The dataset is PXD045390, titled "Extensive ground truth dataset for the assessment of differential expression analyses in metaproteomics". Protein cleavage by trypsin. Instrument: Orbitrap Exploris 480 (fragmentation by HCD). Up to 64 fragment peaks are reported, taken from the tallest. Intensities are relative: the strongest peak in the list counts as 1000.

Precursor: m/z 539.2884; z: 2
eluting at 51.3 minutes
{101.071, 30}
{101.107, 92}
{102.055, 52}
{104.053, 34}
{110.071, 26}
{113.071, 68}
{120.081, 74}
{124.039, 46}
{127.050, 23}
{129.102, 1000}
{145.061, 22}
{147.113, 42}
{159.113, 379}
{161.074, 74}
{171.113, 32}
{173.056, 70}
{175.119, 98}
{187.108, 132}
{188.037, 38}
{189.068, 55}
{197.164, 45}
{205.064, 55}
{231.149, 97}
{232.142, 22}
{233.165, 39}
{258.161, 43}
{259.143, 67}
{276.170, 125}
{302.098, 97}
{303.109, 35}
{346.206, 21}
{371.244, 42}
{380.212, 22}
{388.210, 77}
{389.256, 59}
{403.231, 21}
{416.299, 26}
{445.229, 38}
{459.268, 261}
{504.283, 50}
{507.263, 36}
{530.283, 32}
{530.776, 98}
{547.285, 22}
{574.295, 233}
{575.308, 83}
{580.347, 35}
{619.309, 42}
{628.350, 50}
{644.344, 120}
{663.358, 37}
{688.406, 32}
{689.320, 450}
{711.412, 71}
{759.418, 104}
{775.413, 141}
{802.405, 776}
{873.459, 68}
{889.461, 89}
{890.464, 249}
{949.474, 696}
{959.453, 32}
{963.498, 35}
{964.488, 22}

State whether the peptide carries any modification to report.
No modification to report.

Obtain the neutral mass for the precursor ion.
1076.562 Da; that is (m/z − 1.00728) times 2.

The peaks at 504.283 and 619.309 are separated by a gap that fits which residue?
Subtraction gives 115.026, which matches the residue mass of aspartate (D) (115.027).

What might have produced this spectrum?
KFIDDGGIGR
Confidence: almost certain, 99%

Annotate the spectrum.
802.405 is y8 | 949.474 is y9 | 689.320 is y7 | 459.268 is y5 | 574.295 is y6 | 276.170 is b2 | 175.119 is y1 | 530.776 is parent-17^2 | 101.107 is a1 | 120.081 is imm(F) | 173.056 is int. DG | 259.143 is b2-17 | 389.256 is b3 | 504.283 is b4 | 258.161 is b2-18 | 371.244 is b3-18 | 619.309 is b5 | 171.113 is int. GI | 530.283 is parent-18^2 | 232.142 is y2 | 145.061 is int. DG-28

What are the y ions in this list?
y1, y2, y5, y6, y7, y8 and y9.

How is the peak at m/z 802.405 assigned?
The peak at m/z 802.405 is y8: the last 8 residues (IDDGGIGR), charge 1+.